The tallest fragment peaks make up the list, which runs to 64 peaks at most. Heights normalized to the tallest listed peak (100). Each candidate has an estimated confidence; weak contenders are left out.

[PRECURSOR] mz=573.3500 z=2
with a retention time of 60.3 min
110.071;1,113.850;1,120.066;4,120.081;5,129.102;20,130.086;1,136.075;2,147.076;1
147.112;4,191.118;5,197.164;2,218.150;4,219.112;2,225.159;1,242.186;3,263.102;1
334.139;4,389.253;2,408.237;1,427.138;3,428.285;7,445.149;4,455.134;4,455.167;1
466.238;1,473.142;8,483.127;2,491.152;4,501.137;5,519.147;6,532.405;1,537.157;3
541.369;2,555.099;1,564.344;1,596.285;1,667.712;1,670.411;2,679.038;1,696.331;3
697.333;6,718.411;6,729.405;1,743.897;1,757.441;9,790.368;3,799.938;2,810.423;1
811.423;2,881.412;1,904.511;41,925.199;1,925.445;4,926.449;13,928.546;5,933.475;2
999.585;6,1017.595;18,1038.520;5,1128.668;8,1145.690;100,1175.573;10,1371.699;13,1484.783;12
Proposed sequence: KLFSELPLAK 0.99
PTMs: none; Elemental formula: C55H92N12O14; Error: -0.1 ppm; Explained intensity: 60%; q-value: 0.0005; Taxon: Homo sapiens; Neutral mass: 1144.685 Da; Stretches of unproven order: none
Fragment assignments: [(120.08, "imm F"), (129.10, "y1-H2O"), (130.09, "y1-NH3"), (147.11, "y1"), (218.15, "y2"), (225.16, "b2-NH3"), (242.19, "b2"), (389.25, "b3"), (408.24, "b7^2"), (428.29, "y4"), (541.37, "y5"), (564.34, "precursor-H2O^2"), (670.41, "y6"), (718.41, "b6"), (757.44, "y7"), (904.51, "y8"), (928.55, "b8"), (999.59, "b9"), (1017.60, "y9"), (1145.69, "precursor")]

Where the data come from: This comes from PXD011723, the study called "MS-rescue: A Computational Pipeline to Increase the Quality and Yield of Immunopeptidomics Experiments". The sample material stems from Homo sapiens. The experiment did not involve protease digestion of the sample. Note that the instrument was Orbitrap Fusion Lumos.